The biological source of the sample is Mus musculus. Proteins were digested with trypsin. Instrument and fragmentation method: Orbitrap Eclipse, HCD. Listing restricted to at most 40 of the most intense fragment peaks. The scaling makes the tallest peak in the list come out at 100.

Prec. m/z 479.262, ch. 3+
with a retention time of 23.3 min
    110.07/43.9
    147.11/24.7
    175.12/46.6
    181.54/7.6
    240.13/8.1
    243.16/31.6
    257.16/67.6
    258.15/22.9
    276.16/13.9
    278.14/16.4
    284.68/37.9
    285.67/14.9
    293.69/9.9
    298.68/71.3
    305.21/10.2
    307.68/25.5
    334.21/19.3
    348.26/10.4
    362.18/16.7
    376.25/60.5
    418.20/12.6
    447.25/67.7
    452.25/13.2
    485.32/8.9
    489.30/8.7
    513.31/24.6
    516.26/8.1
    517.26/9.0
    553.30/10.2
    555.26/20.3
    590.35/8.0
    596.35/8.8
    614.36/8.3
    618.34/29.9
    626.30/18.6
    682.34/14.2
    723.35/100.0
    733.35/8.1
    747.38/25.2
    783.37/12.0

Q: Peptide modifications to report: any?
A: Yes, the peptide carries a TMTpro tag on the N-terminus.

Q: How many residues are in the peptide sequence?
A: A total of 10 residues.

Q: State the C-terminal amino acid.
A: Residue: arginine (R).

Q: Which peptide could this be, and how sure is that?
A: (tmtpro)-AHTVPAHQDR, probability 0.99

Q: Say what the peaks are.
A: {"723.35": "y6", "298.68": "b3-H2O^2+", "257.16": "b2^2+", "376.25": "b1", "175.12": "y1", "110.07": "imm H", "307.68": "b3^2+", "513.31": "b2", "555.26": "y4", "626.30": "y5", "362.18": "y6^2+", "278.14": "y4^2+", "418.20": "y3", "348.26": "a1", "305.21": "intact tag", "485.32": "a2", "596.35": "b3-H2O", "614.36": "b3"}

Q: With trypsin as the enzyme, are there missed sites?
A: Zero.

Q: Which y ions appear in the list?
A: y1, y3, y4, y5 and y6.